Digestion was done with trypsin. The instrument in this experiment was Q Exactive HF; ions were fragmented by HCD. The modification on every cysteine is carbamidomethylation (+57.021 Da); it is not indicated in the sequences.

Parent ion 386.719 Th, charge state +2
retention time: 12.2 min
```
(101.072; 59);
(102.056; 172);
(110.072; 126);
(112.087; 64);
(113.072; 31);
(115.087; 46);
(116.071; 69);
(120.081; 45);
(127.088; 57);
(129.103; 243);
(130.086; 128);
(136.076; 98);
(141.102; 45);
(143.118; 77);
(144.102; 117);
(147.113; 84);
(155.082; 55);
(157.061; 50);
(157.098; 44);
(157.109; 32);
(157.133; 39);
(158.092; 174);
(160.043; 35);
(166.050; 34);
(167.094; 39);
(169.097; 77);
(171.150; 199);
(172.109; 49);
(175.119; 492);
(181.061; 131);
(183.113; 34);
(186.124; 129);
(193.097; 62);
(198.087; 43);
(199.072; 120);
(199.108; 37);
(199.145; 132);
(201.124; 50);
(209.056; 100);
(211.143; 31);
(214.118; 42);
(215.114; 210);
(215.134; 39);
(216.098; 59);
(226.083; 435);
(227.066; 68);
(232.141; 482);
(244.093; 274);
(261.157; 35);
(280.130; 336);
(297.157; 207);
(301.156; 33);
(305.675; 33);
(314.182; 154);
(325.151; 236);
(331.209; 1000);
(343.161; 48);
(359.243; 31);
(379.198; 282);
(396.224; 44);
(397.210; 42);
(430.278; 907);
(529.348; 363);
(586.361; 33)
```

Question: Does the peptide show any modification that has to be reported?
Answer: None.

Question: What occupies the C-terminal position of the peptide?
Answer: R (arginine).

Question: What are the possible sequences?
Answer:
1. ENVVVGR (prob. 0.99)

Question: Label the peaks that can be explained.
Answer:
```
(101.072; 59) [?];
(102.056; 172) [a1];
(110.072; 126) [?];
(112.087; 64) [immonium R-NH3];
(113.072; 31) [?];
(115.087; 46) [?];
(116.071; 69) [?];
(120.081; 45) [?];
(127.088; 57) [?];
(129.103; 243) [int VG-CO];
(130.086; 128) [?];
(136.076; 98) [?];
(141.102; 45) [?];
(143.118; 77) [?];
(144.102; 117) [?];
(147.113; 84) [?];
(155.082; 55) [?];
(157.061; 50) [?];
(157.098; 44) [int VG];
(157.109; 32) [y1-H2O];
(157.133; 39) [?];
(158.092; 174) [y1-NH3];
(160.043; 35) [?];
(166.050; 34) [?];
(167.094; 39) [?];
(169.097; 77) [?];
(171.150; 199) [int VV-CO];
(172.109; 49) [?];
(175.119; 492) [y1];
(181.061; 131) [?];
(183.113; 34) [?];
(186.124; 129) [int NV-CO];
(193.097; 62) [?];
(198.087; 43) [?];
(199.072; 120) [?];
(199.108; 37) [?];
(199.145; 132) [int VV];
(201.124; 50) [?];
(209.056; 100) [?];
(211.143; 31) [?];
(214.118; 42) [int NV];
(215.114; 210) [y2-NH3];
(215.134; 39) [?];
(216.098; 59) [a2];
(226.083; 435) [b2-H2O];
(227.066; 68) [b2-NH3];
(232.141; 482) [y2];
(244.093; 274) [b2];
(261.157; 35) [?];
(280.130; 336) [?];
(297.157; 207) [?];
(301.156; 33) [?];
(305.675; 33) [?];
(314.182; 154) [y3-NH3];
(325.151; 236) [b3-H2O];
(331.209; 1000) [y3];
(343.161; 48) [b3];
(359.243; 31) [?];
(379.198; 282) [?];
(396.224; 44) [?];
(397.210; 42) [?];
(430.278; 907) [y4];
(529.348; 363) [y5];
(586.361; 33) [?]
```

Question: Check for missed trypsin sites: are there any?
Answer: There are none.